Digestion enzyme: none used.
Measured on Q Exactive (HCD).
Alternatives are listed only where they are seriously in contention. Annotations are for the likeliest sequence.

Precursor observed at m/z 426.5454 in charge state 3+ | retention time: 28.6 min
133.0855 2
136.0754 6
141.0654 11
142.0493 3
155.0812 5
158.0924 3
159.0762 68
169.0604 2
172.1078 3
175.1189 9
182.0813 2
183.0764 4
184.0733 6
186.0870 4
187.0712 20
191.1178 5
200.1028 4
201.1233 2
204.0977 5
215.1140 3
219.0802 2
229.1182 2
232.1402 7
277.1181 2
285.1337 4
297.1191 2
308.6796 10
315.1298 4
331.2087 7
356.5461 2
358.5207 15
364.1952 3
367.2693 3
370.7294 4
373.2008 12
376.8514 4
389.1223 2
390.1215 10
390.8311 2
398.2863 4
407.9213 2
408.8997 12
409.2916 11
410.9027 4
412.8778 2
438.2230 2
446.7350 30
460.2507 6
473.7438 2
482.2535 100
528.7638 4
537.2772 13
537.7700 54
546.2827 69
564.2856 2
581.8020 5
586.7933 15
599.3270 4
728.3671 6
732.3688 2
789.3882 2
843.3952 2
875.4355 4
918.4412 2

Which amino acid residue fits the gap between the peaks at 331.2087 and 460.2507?
The spacing of 129.0420 matches glutamate (E), whose residue mass is 129.0426.

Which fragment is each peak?
y1-NH3 158.0924
a2 159.0762
b2-H2O 169.0604
internal AQ-CO 172.1078
y1 175.1189
b2 187.0712
internal AQ 200.1028
internal EV-CO 201.1233
y2-NH3 215.1140
internal EV 229.1182
y2 232.1402
internal FE 277.1181
b3-H2O 297.1191
y5 2+ 308.6796
b3 315.1298
y3 331.2087
y6-H2O 2+ 364.1952
y6 2+ 373.2008
y7-NH3 2+ 438.2230
y7 2+ 446.7350
y4 460.2507
y8-NH3 2+ 473.7438
y8 2+ 482.2535
y9-H2O 2+ 537.2772
y9-NH3 2+ 537.7700
y9 2+ 546.2827
y10 2+ 581.8020
y5-NH3 599.3270
y6-NH3 728.3671
y7-NH3 875.4355

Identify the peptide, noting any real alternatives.
* DAQAFEREVGR (0.99)

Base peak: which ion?
The ion observed at m/z 482.2535 is y8 2+. It represents the last 8 residues (AFEREVGR), charge 2+.

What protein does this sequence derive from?
Integrin beta-7 (ITGB7, P26010), residues 238 to 248.